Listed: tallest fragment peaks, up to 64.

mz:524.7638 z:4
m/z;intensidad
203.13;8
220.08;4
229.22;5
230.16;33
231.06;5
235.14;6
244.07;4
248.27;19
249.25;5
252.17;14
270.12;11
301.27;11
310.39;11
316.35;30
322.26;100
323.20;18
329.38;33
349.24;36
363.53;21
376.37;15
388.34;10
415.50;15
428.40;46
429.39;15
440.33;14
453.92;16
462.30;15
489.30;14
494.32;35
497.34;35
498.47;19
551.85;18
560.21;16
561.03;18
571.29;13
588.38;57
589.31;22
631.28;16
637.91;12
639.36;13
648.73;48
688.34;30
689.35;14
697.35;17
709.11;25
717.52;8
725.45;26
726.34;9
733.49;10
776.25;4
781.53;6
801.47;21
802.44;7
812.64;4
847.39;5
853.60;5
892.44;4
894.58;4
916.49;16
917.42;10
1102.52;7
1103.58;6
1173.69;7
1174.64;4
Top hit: (+229.16)-VVC(+57.02)HPTAWDLGHGDFR 99%
PTMs: a TMT 6/10/11-plex tag on the N-terminus and carbamidomethylation on C3 | Elemental formula: C91[13C]4H139N26[15N]O25S | Monoisotopic mass: 2095.0261 Da | Error: +0.0 ppm | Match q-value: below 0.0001 | Order taken from the database: G13-D14, F15-R16
Ions assigned: 322.26 -> y2, 588.38 -> b3, 648.73 -> b9++, 428.40 -> b2, 494.32 -> y4, 329.38 -> b1, 316.35 -> y5++, 688.34 -> y6, 725.45 -> b4, 589.31 -> b3 isotope, 801.47 -> y7, 363.53 -> b4++, 551.85 -> y9++, 916.49 -> y8, 631.28 -> y5, 462.30 -> b6++, 429.39 -> b2 isotope, 689.35 -> y6 isotope, 639.36 -> b9-H2O++, 637.91 -> y11++, 301.27 -> a1, 917.42 -> y8 isotope, 733.49 -> b11++, 726.34 -> b4 isotope, 1173.69 -> y10, 802.44 -> y7 isotope, 1102.52 -> y9, 1103.58 -> y9 isotope, 1174.64 -> y10 isotope

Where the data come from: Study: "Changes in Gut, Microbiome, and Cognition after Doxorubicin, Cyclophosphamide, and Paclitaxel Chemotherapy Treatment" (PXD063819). Material from Mus musculus was analysed. Protease: trypsin. The measurements were made on Orbitrap Eclipse. Expect fragment mass errors of up to 0.5 m/z.